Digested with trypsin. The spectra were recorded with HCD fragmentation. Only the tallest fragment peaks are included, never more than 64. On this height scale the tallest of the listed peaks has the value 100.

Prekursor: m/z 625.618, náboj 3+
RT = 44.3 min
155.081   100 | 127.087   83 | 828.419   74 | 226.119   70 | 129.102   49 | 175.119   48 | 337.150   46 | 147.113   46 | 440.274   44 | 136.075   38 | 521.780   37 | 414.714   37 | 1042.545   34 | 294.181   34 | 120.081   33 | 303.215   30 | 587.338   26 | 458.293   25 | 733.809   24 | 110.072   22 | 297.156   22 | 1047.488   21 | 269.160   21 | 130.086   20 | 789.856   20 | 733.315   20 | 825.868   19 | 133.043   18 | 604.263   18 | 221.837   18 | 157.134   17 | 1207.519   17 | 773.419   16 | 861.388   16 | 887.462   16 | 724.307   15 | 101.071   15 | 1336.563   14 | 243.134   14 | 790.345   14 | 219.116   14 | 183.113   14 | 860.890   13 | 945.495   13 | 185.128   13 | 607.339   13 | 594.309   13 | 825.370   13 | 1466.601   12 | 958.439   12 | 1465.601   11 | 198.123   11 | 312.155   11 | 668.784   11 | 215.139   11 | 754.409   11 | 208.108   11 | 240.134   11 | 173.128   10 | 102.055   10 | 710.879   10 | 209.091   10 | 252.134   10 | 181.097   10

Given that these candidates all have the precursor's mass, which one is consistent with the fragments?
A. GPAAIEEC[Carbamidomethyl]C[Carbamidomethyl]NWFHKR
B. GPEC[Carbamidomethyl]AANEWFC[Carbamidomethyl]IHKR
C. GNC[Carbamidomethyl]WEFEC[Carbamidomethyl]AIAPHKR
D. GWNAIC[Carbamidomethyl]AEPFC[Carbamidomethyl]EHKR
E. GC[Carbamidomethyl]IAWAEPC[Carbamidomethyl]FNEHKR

The answer is A.

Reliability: almost certain
Annotated peaks: immonium E (102.055) | immonium H (110.072) | immonium F (120.081) | a2 (127.087) | immonium C(cam) (133.043) | b2 (155.081) | AI-CO internal (157.134) | y1 (175.119) | AI internal (185.128) | a3 (198.123) | b3-H2O (208.108) | IE-CO internal (215.139) | b3 (226.119) | PAA internal (240.134) | IE internal (243.134) | a4 (269.160) | b4 (297.156) | y2 (303.215) | y3 (440.274) | y4 (587.338) | y8²⁺ (604.263) | y9²⁺ (668.784) | y10-H2O²⁺ (724.307) | y10²⁺ (733.315) | y5 (773.419) | y11²⁺ (789.856) | y12²⁺ (825.370) | y12²⁺ isotope (825.868) | y13²⁺ (860.890) | y13²⁺ isotope (861.388) | y6 (887.462) | y7 (1047.488) | y8 (1207.519) | y9 (1336.563) | y10 (1465.601) | y10 isotope (1466.601)